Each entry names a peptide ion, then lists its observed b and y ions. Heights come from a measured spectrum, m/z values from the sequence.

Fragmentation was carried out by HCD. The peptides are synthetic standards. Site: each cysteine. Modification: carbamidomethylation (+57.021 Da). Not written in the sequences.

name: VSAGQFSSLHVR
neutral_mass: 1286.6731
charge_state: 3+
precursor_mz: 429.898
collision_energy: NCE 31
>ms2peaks
175.12(44) y1
187.11(30) b2
206.13(2) y3++
262.67(2) y4++
274.19(18) y2
306.18(3) y5++
315.17(1) b4
349.70(16) y6++
411.25(41) y3
423.24(18) y7++
443.22(4) b5
487.26(5) y8++
507.75(4) b10++
515.78(33) y9++
524.33(25) y4
551.29(39) y10++
590.29(11) b6
594.81(17) y11++
611.36(38) y5
677.33(1) b7
698.39(87) y6
845.46(100) y7
973.52(8) y8
1030.54(8) y9
$$$$

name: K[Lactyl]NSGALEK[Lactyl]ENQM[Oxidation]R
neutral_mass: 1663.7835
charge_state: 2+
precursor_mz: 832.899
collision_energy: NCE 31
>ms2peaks
175.12(84) y1
315.17(100) b2
322.15(12) y2
402.20(35) b3
551.27(1) b9++
564.26(31) y4
568.27(3) y8++
643.34(2) b6
672.33(6) b11++
693.30(39) y5
732.84(5) y12++
893.41(39) y6
972.50(3) b8
1022.46(30) y7
1101.54(1) b9
1135.54(54) y8
1206.58(12) y9
1215.59(5) b10
1263.60(24) y10
1350.63(58) y11
1464.67(17) y12
$$$$

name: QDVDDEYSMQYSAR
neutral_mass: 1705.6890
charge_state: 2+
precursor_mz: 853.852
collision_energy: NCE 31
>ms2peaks
175.12(44) y1
244.09(59) b2
246.16(13) y2
333.19(41) y3
343.16(27) b3
458.19(1) b4
496.25(52) y4
573.22(5) b5
624.31(37) y5
702.26(1) b6
755.35(41) y6
842.38(100) y7
1005.45(80) y8
1134.49(32) y9
1249.52(53) y10
1364.54(33) y11
1463.61(31) y12
1578.64(9) y13
$$$$

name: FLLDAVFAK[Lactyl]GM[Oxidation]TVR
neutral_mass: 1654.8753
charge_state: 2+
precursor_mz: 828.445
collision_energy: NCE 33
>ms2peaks
175.12(28) y1
261.16(74) b2
374.24(6) b3
375.24(13) y3
489.27(12) b4
499.26(7) y8++
560.31(14) b5
579.29(44) y5
659.38(4) b6
779.41(30) y6
850.45(51) y7
997.51(100) y8
1096.58(28) y9
1167.62(20) y10
1282.65(27) y11
1395.73(15) y12
$$$$

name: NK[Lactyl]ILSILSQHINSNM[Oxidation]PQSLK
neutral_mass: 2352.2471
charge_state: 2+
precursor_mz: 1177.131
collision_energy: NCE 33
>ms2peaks
147.11(18) y1
315.17(26) b2
347.23(6) y3
428.25(81) b3
541.33(43) b4
628.37(48) b5
741.45(100) b6
854.53(22) b7
891.46(16) b15++
941.57(7) b8
$$$$

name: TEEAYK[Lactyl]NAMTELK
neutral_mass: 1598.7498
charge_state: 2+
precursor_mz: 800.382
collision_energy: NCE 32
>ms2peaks
147.11(21) y1
231.10(100) b2
260.20(20) y2
360.14(33) b3
389.24(9) y3
431.18(15) b4
490.29(16) y4
503.77(2) y8++
555.74(1) b9++
585.30(3) y9++
594.24(4) b5
621.33(12) y5
685.34(2) y11++
692.36(17) y6
749.86(4) y12++
794.36(3) b6
806.41(63) y7
908.40(8) b7
979.44(1) b8
1006.52(40) y8
1169.59(18) y9
1240.62(27) y10
1369.67(27) y11
1498.71(2) y12
$$$$